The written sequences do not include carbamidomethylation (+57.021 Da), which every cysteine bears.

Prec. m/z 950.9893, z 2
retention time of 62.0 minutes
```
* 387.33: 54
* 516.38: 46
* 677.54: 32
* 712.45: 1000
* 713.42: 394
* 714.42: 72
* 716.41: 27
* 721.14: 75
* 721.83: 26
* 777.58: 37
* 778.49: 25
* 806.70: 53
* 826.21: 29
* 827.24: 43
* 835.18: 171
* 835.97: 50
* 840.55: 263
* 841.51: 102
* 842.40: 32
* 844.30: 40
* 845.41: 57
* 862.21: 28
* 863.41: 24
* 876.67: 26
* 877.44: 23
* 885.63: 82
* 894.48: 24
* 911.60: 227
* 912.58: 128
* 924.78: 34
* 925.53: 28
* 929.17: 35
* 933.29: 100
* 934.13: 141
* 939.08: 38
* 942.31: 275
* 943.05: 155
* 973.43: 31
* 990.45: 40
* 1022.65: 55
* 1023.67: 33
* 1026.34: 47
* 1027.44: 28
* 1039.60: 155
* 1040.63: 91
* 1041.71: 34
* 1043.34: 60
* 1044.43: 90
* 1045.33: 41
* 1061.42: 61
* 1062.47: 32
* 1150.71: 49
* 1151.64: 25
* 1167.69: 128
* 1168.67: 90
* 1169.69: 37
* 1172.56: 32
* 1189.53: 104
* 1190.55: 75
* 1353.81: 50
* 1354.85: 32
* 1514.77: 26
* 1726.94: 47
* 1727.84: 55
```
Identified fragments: 712.45 -> y6; 713.42 -> y6+i; 942.31 -> parent-H2O^2; 840.55 -> y7; 911.60 -> y8; 835.18 -> y15^2; 1039.60 -> y9; 1167.69 -> y10; 912.58 -> y8+i; 1189.53 -> b11; 841.51 -> y7+i; 1040.63 -> y9+i; 1168.67 -> y10+i; 1044.43 -> b10-NH3; 885.63 -> y16^2; 1190.55 -> b11+i; 721.14 -> y12^2; 1061.42 -> b10; 1043.34 -> b10-H2O; 845.41 -> b8-NH3; 1022.65 -> y9-NH3; 1727.84 -> b16+i; 387.33 -> y3; 1353.81 -> y11; 1150.71 -> y10-NH3; 1726.94 -> b16; 516.38 -> y4; 1045.33 -> b10-NH3+i; 844.30 -> b8-H2O; 990.45 -> b9; 1023.67 -> y9-NH3+i; 1062.47 -> b10+i; 677.54 -> y11^2; 1354.85 -> y11+i; 1172.56 -> b11-NH3; 973.43 -> b9-NH3; 862.21 -> b8; 716.41 -> b7-H2O; 1514.77 -> b14; 1151.64 -> y10-NH3+i; 894.48 -> y8-NH3
Rank 1: MTGGNSWQQAKPVEIVR 99%
Modifications: none | Chemical formula: C82H133N25O25S | Theoretical neutral mass: 1899.9625 Da | Mass error: +0.8 ppm | Intensity explained: 80% | Backbone bonds with an ion: 12 of 16 | Measured neutral mass: 1899.964 Da

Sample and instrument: Material from Magallana gigas was analysed. Proteolysis: trypsin. The spectra were recorded with CID fragmentation. The fragment scans are low resolution (about ±0.5 m/z).